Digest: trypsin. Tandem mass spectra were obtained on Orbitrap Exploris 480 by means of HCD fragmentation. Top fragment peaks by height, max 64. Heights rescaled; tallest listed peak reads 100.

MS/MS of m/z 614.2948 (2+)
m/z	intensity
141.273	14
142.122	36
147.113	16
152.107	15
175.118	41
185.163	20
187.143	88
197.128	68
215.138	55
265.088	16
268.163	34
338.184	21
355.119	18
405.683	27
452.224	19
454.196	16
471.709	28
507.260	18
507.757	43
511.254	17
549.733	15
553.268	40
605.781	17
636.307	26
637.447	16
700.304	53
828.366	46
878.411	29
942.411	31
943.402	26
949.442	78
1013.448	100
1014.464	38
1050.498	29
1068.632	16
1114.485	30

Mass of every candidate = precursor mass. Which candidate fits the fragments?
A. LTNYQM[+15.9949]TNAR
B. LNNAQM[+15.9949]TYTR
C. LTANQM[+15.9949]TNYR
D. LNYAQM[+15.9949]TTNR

The answer is C. In terms of matched b and y ions, the counts are 4 for A, 2 for B, 11 for C and 2 for D.

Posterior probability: 99%
Interpreted peaks:
y1: 175.118
a2: 187.143
b2-H2O: 197.128
b2: 215.138
b3-H2O: 268.163
y2: 338.184
y6-H2O^2: 405.683
y3: 452.224
y7^2: 471.709
b5-NH3: 511.254
y4: 553.268
parent-NH3^2: 605.781
y5-CH4SO: 636.307
y5: 700.304
y6: 828.366
y7-CH4SO: 878.411
y7: 942.411
y8-CH4SO: 949.442
y8: 1013.448
y9-CH4SO: 1050.498
y9: 1114.485